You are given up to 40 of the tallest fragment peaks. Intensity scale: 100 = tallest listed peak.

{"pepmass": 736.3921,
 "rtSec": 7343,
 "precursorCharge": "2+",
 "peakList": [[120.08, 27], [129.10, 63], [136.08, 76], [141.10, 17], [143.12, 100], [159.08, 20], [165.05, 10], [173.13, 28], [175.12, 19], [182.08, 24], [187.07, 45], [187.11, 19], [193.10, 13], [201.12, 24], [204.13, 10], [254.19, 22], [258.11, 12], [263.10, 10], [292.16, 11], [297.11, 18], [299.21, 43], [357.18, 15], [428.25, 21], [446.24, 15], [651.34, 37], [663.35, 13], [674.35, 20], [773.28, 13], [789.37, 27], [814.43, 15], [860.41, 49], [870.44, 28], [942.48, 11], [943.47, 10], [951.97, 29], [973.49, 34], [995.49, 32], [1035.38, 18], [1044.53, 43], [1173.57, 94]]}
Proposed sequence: [Carbamidomethyl]-LKEALADLDEAAR [leaning, 80%]
Neutral mass: 1470.770 Da
Peak assignments: a(1) (143.12), int AD-CO (159.08), y(1) (175.12), int AD (187.07), b(2) (299.21), b(3) (428.25), y(4) (446.24), y(12)++ (651.34), y(6) (674.35), y(7) (789.37), y(8) (860.41), y(9) (973.49), y(10) (1044.53), y(11) (1173.57)

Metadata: Cleavage enzyme: trypsin. Mass spectrometer: Q Exactive. Fragmentation method: HCD.